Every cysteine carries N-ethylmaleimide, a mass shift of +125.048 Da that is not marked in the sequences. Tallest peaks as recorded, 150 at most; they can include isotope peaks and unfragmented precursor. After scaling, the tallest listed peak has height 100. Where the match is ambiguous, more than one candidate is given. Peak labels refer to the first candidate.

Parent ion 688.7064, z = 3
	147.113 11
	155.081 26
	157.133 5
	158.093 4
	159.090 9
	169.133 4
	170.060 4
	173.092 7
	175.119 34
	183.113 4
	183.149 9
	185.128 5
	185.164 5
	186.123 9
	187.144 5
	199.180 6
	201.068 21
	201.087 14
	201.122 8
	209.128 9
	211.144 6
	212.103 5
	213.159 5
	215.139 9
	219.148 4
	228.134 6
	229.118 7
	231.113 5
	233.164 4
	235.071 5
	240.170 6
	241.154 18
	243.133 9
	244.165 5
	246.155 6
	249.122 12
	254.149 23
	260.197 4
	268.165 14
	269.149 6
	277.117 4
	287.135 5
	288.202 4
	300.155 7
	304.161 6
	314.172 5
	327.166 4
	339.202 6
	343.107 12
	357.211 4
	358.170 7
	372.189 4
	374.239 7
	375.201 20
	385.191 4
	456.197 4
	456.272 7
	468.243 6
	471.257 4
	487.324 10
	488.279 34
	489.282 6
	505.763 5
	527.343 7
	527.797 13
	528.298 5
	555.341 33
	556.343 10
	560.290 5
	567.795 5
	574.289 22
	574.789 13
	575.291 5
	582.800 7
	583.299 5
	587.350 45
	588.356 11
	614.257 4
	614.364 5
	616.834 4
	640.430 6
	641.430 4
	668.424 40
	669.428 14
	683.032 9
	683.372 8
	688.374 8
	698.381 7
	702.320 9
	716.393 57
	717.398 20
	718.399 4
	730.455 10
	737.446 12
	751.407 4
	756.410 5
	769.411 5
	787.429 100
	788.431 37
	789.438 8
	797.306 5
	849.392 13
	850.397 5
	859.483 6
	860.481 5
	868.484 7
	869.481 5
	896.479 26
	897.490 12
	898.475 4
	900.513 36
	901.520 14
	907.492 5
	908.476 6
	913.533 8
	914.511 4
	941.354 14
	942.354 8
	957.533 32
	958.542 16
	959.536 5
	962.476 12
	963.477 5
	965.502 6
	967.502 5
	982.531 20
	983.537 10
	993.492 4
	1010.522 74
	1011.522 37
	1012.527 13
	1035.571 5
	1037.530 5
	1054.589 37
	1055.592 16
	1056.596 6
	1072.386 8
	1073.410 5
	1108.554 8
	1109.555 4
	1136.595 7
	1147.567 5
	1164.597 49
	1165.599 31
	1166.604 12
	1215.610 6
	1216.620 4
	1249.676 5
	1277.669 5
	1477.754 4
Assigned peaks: 175.119 [y1], 304.161 [y2], 375.201 [y3], 488.279 [y4], 587.350 [y5], 716.393 [y6], 787.429 [y7], 900.513 [y8], 957.533 [y9], 1054.589 [y10], 527.797 [y10++], 456.272 [b3], 555.341 [b4], 668.424 [b5], 896.479 [b6], 1010.522 [b7], 505.763 [b7++], 1164.597 [b9], 582.800 [b9++], 1277.669 [b10], 1477.754 [b12], 158.093 [y1-NH3], 287.135 [y2-NH3], 358.170 [y3-NH3], 471.257 [y4-NH3], 698.381 [y6-H2O], 769.411 [y7-H2O], 993.492 [b7-NH3], 1147.567 [b9-NH3], 574.289 [b9-NH3++], 527.343 [a4], 640.430 [a5], 868.484 [a6], 982.531 [a7], 1136.595 [a9], 683.032 [parent-NH3+++], 155.081 [internal PG], 157.133 [internal LA-CO], 173.092 [internal AE-CO], 185.128 [internal LA], 185.164 [internal LV-CO], 201.087 [internal AE], 201.122 [internal EV-CO], 212.103 [internal NP], 213.159 [internal LV], 229.118 [internal EV], 268.165 [internal PGL], 300.155 [internal AEV], 314.172 [internal LAE], 339.202 [internal PGLA], 343.107 [internal CN], 468.243 [internal PGLAE], 159.090 [W immonium], 489.282 [y4 13C], 528.298 [y10++ 13C], 556.343 [b4 13C], 574.789 [b9-NH3++ 13C], 575.291 [b9-NH3++ 13C2], 583.299 [b9++ 13C], 588.356 [y5 13C], 641.430 [a5 13C], 669.428 [b5 13C], 683.372 [parent-NH3+++ 13C], 717.398 [y6 13C], 718.399 [y6 13C2], 788.431 [y7 13C], 789.438 [y7 13C2], 869.481 [a6 13C], 897.490 [b6 13C], 901.520 [y8 13C], 958.542 [y9 13C], 983.537 [a7 13C], 1011.522 [b7 13C], 1012.527 [b7 13C2], 1055.592 [y10 13C], 1056.596 [y10 13C2], 1165.599 [b9 13C], 1166.604 [b9 13C2]
Top candidate: RWLVLCNPGLAEVIAER (99%)
PTMs: only the fixed ones
Elemental formula: C93H150N26O25S
Theoretical neutral mass: 2063.0986 Da
Intensity explained: 72%
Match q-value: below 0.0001
Organism: Rattus norvegicus

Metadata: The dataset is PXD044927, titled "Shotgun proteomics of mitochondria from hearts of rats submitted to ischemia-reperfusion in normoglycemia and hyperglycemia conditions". The specimen is from Rattus norvegicus. Conditions of this sample: material: cardiac mitochondria; treatment: ex vivo ischemia-reperfusion; medium: hyperglycemic Krebs-Henseleit buffer. Proteolytic enzyme: trypsin. What were the spectra measured on? Q Exactive HF.